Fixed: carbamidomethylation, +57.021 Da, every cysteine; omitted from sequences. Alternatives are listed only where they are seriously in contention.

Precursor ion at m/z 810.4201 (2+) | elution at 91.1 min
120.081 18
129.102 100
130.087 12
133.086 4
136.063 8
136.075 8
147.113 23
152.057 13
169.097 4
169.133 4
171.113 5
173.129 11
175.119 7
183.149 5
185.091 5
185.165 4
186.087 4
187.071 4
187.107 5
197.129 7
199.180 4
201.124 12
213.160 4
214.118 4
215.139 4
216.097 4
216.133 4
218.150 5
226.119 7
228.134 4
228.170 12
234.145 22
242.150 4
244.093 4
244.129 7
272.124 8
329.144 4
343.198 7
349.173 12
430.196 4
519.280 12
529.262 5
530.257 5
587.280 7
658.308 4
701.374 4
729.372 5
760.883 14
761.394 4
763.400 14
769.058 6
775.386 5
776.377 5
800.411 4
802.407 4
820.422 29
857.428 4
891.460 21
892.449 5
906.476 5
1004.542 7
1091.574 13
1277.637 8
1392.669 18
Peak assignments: 129.102 (y1-H2O), 820.422 (y8), 147.113 (y1), 234.145 (y2), 891.460 (y9), 1392.669 (y14), 120.081 (imm. F), 763.400 (y7), 760.883 (y15++), 1091.574 (y11), 201.124 (int(SL)), 519.280 (y5), 228.170 (b2), 130.087 (y1-NH3), 349.173 (y3), 173.129 (int(SL-CO)), 1277.637 (y13), 343.198 (b3), 1004.542 (y10), 244.129 (int(KD)), 226.119 (int(AGP)), 530.257 (int(PFGLD)), 529.262 (b5), 171.113 (int(GL)), 729.372 (b7), 800.411 (b8), 242.150 (int(LAG)), 430.196 (int(KDGE)), 187.071 (int(GE)), 802.407 (y8-H2O), 216.133 (y2-H2O)
First choice: VKDGESLAGPFGLDSK
ID confidence: 0.99
Other possibilities: n/a
Modifications: none
Chemical formula: C71H114N18O25
Bonds covered: 12 of 15
Protein: Complex I-B14.7 (nduf-11, Q17512)
Residues the ladder does not order: G4-E5, P10-F11, G12-L13

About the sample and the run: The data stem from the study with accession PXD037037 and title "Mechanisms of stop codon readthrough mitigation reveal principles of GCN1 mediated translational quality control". The study covers Caenorhabditis elegans and Homo sapiens. Protein cleavage by trypsin. Data were collected with HCD fragmentation on Q Exactive HF.